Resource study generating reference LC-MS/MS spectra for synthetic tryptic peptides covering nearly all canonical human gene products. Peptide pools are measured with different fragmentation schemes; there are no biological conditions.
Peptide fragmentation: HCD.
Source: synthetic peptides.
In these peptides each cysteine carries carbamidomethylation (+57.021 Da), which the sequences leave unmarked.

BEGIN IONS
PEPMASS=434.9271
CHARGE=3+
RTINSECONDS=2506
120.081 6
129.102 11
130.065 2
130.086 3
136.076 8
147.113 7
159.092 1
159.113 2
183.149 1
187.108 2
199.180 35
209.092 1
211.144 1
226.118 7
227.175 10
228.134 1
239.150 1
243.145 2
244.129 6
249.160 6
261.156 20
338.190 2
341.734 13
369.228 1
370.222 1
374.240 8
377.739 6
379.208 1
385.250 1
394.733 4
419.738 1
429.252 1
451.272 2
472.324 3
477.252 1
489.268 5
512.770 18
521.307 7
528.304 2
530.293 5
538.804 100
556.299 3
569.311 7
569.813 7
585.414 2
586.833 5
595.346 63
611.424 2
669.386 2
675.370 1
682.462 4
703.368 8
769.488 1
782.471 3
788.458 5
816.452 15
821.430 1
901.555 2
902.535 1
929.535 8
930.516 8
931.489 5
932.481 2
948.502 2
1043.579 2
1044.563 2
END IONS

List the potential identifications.
LLVRNWFINK 0.99

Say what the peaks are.
147.113 y1
261.156 y2
374.240 y3
521.307 y4
821.430 y6
489.268 y7++
538.804 y8++
595.346 y9++
227.175 b2
782.471 b6
929.535 b7
129.102 y1-H2O
130.086 y1-NH3
243.145 y2-H2O
244.129 y2-NH3
530.293 y8-NH3++
586.833 y9-NH3++
199.180 a2
429.252 precursor-NH3+++
228.134 int(IN)
370.222 int(VRN)
556.299 int(VRNW)
120.081 immonium F
159.092 immonium W

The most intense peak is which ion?
m/z 538.804 = y8++; the last 8 residues (VRNWFINK), charge 2+.

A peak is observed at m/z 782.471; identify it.
That peak, m/z 782.471, is b6: the first 6 residues (LLVRNW), charge 1+.